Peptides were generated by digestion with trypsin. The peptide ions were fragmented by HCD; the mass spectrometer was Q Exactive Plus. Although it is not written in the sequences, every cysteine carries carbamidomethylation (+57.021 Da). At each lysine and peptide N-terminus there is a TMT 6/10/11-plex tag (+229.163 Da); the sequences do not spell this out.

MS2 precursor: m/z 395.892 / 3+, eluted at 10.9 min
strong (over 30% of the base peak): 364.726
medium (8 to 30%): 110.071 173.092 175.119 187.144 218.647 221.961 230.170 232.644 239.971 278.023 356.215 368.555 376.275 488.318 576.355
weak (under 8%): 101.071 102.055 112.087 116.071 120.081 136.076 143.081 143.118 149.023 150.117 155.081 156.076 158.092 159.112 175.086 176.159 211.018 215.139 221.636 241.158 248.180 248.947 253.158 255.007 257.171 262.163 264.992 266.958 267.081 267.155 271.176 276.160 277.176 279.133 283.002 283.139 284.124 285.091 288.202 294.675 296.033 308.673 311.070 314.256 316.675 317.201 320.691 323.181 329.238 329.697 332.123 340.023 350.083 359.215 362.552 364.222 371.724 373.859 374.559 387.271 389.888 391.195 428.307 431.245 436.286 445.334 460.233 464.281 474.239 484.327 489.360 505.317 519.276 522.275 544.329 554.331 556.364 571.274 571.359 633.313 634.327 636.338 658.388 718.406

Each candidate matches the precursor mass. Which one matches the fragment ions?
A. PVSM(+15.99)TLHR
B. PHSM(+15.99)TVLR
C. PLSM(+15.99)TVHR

The answer is B, PHSM(+15.99)TVLR.

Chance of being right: 99%
Annotated peaks:
- 110.071: Imm-H
- 112.087: Imm-R-NH3
- 158.092: y1-NH3
- 175.119: y1
- 230.170: cleaved tag
- 232.644: b2(2+)
- 267.155: b3-H2O(2+)
- 271.176: y2-NH3
- 276.160: b3(2+)
- 288.202: y2
- 374.559: precursor-CH4SO(3+)
- 387.271: y3
- 389.888: precursor-H2O(3+)
- 391.195: b5-H2O(2+)
- 436.286: a2
- 464.281: b2
- 488.318: y4
- 571.359: y5-CH4SO
- 658.388: y6-CH4SO